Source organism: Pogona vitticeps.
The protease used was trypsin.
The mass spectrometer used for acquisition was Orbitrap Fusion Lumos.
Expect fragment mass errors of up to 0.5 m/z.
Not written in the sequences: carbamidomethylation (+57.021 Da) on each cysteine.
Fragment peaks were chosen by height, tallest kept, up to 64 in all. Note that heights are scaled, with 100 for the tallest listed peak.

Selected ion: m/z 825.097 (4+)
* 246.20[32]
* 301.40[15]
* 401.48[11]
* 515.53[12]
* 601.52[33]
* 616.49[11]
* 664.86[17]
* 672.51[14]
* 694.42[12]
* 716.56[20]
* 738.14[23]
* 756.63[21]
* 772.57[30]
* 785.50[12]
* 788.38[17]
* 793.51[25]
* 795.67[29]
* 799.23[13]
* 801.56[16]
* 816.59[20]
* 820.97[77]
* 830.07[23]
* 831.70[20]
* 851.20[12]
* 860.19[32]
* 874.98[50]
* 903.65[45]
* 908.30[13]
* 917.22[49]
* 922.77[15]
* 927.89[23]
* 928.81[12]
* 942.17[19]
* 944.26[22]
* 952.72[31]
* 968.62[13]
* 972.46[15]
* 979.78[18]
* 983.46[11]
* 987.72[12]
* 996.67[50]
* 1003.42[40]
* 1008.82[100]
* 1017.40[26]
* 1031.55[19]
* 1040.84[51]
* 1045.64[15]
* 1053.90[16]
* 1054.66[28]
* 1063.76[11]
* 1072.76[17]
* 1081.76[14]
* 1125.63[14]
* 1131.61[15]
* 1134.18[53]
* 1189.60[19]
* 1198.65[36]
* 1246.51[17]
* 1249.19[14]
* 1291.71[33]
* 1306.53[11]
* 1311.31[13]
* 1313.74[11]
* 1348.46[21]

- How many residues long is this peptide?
  The peptide is 27 residues long.

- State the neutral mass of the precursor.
  3296.359 Da, from (m/z − 1.00728) × 4.

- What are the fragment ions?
  * 246.20 = a2
* 301.40 = y5++
* 401.48 = y7++
* 515.53 = y13+++
* 601.52 = y5
* 664.86 = y17+++
* 672.51 = y6
* 716.56 = b6
* 756.63 = y19+++
* 772.57 = y13++
* 801.56 = y7
* 830.07 = y14++
* 903.65 = y15++
* 996.67 = y17++
* 1003.42 = y9
* 1008.82 = y25+++
* 1017.40 = b16-H2O++
* 1031.55 = b8
* 1053.90 = y18++
* 1131.61 = y10
* 1134.18 = y19++
* 1198.65 = y20++
* 1246.51 = y11
* 1249.19 = b20++
* 1291.71 = y21++
* 1306.53 = b10
* 1313.74 = b21++

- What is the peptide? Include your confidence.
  {"CLSNKLWECDGEFDCHDQSDEAPKNSR": 0.99}

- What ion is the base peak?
  The annotation at m/z 1008.82 is y25+++, which stands for the last 25 residues (SNKLWECDGEFDCHDQSDEAPKNSR), charge 3+.

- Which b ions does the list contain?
  b6, b8, b10, b20 and b21.

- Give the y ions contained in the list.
  y5, y6, y7, y9, y10, y11, y13, y14, y15, y17, y18, y19, y20, y21 and y25.